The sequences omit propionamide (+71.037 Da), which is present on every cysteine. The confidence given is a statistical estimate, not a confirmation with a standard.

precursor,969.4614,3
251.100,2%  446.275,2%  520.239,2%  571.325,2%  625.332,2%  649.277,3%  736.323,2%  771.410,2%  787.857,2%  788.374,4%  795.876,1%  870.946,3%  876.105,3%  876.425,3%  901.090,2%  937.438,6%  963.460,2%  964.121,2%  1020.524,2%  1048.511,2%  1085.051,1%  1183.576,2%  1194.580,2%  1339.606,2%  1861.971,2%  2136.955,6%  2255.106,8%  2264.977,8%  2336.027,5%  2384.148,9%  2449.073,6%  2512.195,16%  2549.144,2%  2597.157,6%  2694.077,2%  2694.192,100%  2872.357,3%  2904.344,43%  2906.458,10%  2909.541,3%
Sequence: VLPFNAETCNATGPDLEFSMHDGTIR (confidence 0.90)
Mods: only the fixed ones
Molecular formula: C125H192N34O42S2
Calculated monoisotopic mass: 2905.3375 Da
Precursor error: +8.6 ppm
Matched intensity: 46%
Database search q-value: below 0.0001
Source protein: WD repeat-containing protein 47 (WDR47, O94967)
Residues: 687-712
Organism: Homo sapiens
Precursor neutral mass: 2905.362 Da
Assigned peaks: 446.275 y4 | 571.325 b5 | 625.332 b6-NH3 | 771.410 b7 | 787.857 y14++ | 963.460 parent-H2O+++ | 2264.977 y20 | 2336.027 y21 | 2597.157 y23 | 2694.192 y24
Further peaks fit a co-eluting peptide: DYIQESENIASLHNQITACDAVLER [z=3] - 520.239 b4 | 876.425 y7 | 1048.511 y9 | 2255.106 y20 | 2384.148 y21

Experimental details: Organism: Homo sapiens. Recorded for this sample: material: cerebral cortex; clinical group: chronic traumatic encephalopathy; extract: sarkosyl-insoluble fraction. Enzyme used for proteolysis: trypsin. MS instrument: timsTOF Pro.